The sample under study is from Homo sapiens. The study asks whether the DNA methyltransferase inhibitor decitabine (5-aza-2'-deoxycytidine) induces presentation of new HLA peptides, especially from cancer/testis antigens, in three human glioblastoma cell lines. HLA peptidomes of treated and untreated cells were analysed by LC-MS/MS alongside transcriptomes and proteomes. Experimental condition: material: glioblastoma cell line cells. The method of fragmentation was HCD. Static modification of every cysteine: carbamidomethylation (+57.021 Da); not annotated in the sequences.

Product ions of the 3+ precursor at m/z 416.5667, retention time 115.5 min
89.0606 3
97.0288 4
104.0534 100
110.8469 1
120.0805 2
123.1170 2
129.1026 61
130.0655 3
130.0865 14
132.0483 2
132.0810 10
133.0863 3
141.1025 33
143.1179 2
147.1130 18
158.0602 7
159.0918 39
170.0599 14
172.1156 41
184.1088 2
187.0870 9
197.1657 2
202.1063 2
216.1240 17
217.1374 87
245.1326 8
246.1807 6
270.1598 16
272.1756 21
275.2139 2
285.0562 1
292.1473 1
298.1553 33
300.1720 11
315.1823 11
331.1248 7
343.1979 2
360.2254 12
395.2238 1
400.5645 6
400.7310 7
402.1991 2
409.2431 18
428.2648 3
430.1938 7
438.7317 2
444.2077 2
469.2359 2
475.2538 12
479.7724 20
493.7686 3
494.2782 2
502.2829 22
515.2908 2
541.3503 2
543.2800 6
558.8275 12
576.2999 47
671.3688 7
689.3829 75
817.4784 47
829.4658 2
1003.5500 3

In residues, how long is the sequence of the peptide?
Residue count: 10.

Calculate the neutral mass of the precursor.
1246.678 Da, where the mass equals 3 times (m/z − 1.00728).

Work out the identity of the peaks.
147.1130 (y(1)), 246.1807 (y(2)), 360.2254 (y(3)), 475.2538 (y(4)), 576.2999 (y(5)), 689.3829 (y(6)), 817.4784 (y(7)), 409.2431 (y(7)++), 1003.5500 (y(8)), 502.2829 (y(8)++), 558.8275 (y(9)++), 245.1326 (b(2)), 129.1026 (y(1)-H2O), 130.0865 (y(1)-NH3), 343.1979 (y(3)-NH3), 671.3688 (y(6)-H2O), 400.7310 (y(7)-NH3++), 493.7686 (y(8)-NH3++), 217.1374 (a(2)), 272.1756 (int LW-CO), 300.1720 (int LW), 315.1823 (int WK), 331.1248 (int TDN), 428.2648 (int LWK), 430.1938 (int TDNV), 444.2077 (int ITDN), 541.3503 (int LWKI), 104.0534 (Imm-M), 159.0918 (Imm-W)

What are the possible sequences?
MLWKITDNVK
ID confidence: confident, 99%

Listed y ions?
y1, y2, y3, y4, y5, y6, y7, y8 and y9.